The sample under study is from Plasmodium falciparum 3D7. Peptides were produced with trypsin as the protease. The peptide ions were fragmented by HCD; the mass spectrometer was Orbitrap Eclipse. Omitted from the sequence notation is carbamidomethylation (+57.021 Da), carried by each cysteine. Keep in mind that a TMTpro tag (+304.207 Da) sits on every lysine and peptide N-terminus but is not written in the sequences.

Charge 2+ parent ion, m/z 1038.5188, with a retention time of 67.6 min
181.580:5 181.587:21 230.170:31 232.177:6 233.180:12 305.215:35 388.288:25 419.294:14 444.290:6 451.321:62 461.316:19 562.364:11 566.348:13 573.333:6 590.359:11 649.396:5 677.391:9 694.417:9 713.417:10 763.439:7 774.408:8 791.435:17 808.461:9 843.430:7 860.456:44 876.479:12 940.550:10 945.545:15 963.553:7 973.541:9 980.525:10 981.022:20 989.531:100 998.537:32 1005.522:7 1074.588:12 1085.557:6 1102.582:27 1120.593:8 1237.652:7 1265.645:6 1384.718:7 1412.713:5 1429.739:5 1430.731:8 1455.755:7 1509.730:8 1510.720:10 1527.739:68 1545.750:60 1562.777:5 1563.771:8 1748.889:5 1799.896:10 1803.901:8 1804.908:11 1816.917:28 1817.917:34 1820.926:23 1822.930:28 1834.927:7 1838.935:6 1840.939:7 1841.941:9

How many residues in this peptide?
Peptide length = 11 residues.

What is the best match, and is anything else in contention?
RESNS[+79.9663]IEYFDK (confident)

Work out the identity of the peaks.
- 305.215: intact tag
- 451.321: y1
- 461.316: b1
- 562.364: a2
- 566.348: y2
- 573.333: b2-NH3
- 590.359: b2
- 649.396: a3
- 677.391: b3
- 713.417: y3
- 763.439: a4
- 774.408: b4-NH3
- 791.435: b4
- 860.456: b5-H3PO4
- 876.479: y4
- 973.541: b6-H3PO4
- 989.531: p-H3PO4++
- 1005.522: y5
- 1102.582: b7-H3PO4
- 1265.645: b8-H3PO4
- 1412.713: b9-H3PO4
- 1527.739: b10-H3PO4